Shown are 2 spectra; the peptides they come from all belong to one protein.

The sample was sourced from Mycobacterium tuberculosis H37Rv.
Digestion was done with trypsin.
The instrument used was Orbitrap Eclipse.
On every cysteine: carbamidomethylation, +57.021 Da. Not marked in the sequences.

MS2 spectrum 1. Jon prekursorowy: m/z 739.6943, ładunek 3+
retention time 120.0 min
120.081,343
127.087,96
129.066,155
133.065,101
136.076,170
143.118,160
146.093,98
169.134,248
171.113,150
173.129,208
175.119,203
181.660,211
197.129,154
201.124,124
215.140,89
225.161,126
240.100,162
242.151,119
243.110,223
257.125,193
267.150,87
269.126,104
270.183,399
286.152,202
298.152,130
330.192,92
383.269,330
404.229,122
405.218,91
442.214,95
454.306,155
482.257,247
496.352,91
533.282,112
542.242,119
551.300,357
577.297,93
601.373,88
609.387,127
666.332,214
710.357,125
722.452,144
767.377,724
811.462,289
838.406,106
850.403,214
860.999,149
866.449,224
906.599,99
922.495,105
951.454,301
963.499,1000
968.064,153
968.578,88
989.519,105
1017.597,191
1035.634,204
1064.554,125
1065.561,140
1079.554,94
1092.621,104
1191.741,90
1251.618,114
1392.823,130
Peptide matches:
- AGNMLSVFFGETPVTDFASAR (99%)
Labelled peaks: 175.119 [y1], 404.229 [y4], 551.300 [y5], 666.332 [y6], 767.377 [y7], 866.449 [y8], 963.499 [y9], 482.257 [y9²⁺], 1064.554 [y10], 129.066 [b2], 243.110 [b3], 533.282 [y5-H2O], 267.150 [y5-H2O²⁺], 120.081 [immonium F], 1065.561 [y10 isotope]

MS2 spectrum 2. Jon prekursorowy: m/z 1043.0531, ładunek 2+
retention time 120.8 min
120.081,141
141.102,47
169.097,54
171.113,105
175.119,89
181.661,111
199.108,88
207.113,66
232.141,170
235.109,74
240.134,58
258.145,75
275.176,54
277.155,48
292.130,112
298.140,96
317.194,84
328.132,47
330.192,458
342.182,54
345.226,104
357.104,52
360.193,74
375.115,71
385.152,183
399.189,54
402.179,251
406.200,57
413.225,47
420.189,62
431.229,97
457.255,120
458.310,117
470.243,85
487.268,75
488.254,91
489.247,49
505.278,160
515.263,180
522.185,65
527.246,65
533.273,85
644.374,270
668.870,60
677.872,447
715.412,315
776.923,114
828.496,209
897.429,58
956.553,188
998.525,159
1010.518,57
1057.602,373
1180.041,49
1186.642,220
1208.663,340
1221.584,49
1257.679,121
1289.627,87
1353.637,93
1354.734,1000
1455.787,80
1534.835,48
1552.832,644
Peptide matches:
- GLSFGAPTPAETQLAGEIIGR (99%)
Labelled peaks: 175.119 [y1], 232.141 [y2], 345.226 [y3], 458.310 [y4], 644.374 [y6], 715.412 [y7], 828.496 [y8], 956.553 [y9], 1057.602 [y10], 1186.642 [y11], 1257.679 [y12], 1354.734 [y13], 677.872 [y13²⁺], 1455.787 [y14], 1552.832 [y15], 776.923 [y15²⁺], 171.113 [b2], 258.145 [b3], 533.273 [b6], 668.870 [y13-H2O²⁺], 1534.835 [y15-H2O], 240.134 [b3-H2O], 515.263 [b6-H2O], 505.278 [a6], 141.102 [internal AP-CO], 169.097 [internal AP], 199.108 [internal PT], 207.113 [internal SF-CO], 235.109 [internal SF], 292.130 [internal SFG], 298.140 [internal PAE], 399.189 [internal TPAE], 527.246 [internal PAETQ], 120.081 [immonium F]
Likely co-fragmented peptide: DGSDFVFM(+15.99)DSQDYEQHPLPEALVGDAAR (3+), giving 317.194 [y3], 375.115 [b4], 522.185 [b5], 998.525 [y10], 1208.663 [y12]

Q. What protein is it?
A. Glutamate-1-semialdehyde 2,1-aminomutase (hemL, P9WMN9).

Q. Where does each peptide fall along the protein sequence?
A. GLSFGAPTPAETQLAGEIIGR (96-116), AGNMLSVFFGETPVTDFASAR (382-402).

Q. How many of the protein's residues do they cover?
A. A total of 42 of 462 residues (9%).